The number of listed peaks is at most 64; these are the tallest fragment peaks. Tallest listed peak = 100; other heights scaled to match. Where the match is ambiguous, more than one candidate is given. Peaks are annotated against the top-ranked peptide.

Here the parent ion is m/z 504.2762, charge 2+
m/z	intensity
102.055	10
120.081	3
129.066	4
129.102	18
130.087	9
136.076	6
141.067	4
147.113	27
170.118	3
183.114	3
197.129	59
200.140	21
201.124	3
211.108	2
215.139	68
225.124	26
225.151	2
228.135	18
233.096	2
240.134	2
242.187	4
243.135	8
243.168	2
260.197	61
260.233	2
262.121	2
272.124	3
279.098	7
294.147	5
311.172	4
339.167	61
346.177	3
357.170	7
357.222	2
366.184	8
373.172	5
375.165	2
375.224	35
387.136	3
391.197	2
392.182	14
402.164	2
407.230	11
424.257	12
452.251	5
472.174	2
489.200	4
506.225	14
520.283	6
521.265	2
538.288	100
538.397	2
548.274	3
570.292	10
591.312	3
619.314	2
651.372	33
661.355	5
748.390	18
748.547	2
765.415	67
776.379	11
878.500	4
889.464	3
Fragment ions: 147.113 y1; 260.197 y2; 375.224 y3; 538.288 y4; 651.372 y5; 765.415 y6; 878.500 y7; 243.135 b2; 129.102 y1-H2O; 130.087 y1-NH3; 242.187 y2-H2O; 243.168 y2-NH3; 520.283 y4-H2O; 521.265 y4-NH3; 748.390 y6-NH3; 225.124 b2-H2O; 339.167 b3-H2O; 452.251 b4-H2O; 102.055 a1; 215.139 a2; 200.140 LN-CO internal; 228.135 LN internal; 279.098 YD internal; 391.197 NIY internal; 392.182 IYD internal; 506.225 NIYD internal; 136.076 imm. Y
Plausible peptides: {"ELNIYDLK": "firm, 99%"}
Modified residues: none; Molecular formula: C46H74N10O15; Calculated mass: 1006.5335 Da; Precursor error: +4.3 ppm; Share of listed intensity explained: 76%; Bonds covered: 7 of 7; Neutral mass: 1006.538 Da

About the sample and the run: Organisms in this study: Nitratidesulfovibrio vulgaris str. Hildenborough and Methanococcus maripaludis S2. Experimental condition: treatment: monoculture; material: whole cells; medium: CCMA medium, anaerobic, 37 °C; time: stationary phase. The protein sample was treated with trypsin for digestion. Fragmentation by HCD; spectra measured on Orbitrap Exploris 480.